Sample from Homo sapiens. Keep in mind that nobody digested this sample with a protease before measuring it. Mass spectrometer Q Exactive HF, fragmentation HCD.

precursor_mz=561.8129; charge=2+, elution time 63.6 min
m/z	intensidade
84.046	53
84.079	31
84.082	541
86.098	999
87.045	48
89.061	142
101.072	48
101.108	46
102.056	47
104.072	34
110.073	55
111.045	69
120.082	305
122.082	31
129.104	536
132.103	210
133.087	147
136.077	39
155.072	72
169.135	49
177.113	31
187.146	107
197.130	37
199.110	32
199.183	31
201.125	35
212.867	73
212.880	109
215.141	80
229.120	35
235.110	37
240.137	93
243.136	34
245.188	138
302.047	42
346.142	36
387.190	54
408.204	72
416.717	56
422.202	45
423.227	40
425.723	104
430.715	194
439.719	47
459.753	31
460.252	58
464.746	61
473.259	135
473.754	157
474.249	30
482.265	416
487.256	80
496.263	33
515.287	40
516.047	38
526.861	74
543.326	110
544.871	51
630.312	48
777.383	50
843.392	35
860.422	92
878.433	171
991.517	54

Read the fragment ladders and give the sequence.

Taking the precursor at m/z 561.8129 with its charge of 2+, we get a neutral mass of 1121.611 Da.

b series, N-terminal end first, starting from the mass of a proton (1.007):
b(n) 387.190: +386.183 = an unassigned stretch
b(n) 515.287: +128.097 = K
b(n) 630.312: +115.025 = D
b(n) 777.383: +147.071 = F
b(n) 878.433: +101.050 = T
b(n) 991.517: +113.084 = L/I
(MH+ - H2O) less the final b ion: 113.09 = L/I

That gives <386.183>KDFTLL; these steps do not settle the rest. Leu and Ile weigh the same, so both are written L.

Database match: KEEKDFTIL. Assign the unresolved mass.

KEE weighs 386.180, for the gap of 386.183.
Total: 1121.597 Da calculated, 1121.611 Da from the precursor.

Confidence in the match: 99%
Peak assignments: Imm-E-H2O = 84.046, Imm-K-NH3 = 84.082, Imm-L/I = 86.098, a1 = 101.108, Imm-E = 102.056, Imm-F = 120.082, y1 = 132.103, b2-H2O = 240.137, y2 = 245.188, b3 = 387.190, b7-H2O 2+ = 430.715, b7 2+ = 439.719, b8-H2O 2+ = 487.256, b8 2+ = 496.263, b4 = 515.287, b5 = 630.312, b6 = 777.383, b7-H2O = 860.422, b7 = 878.433, b8 = 991.517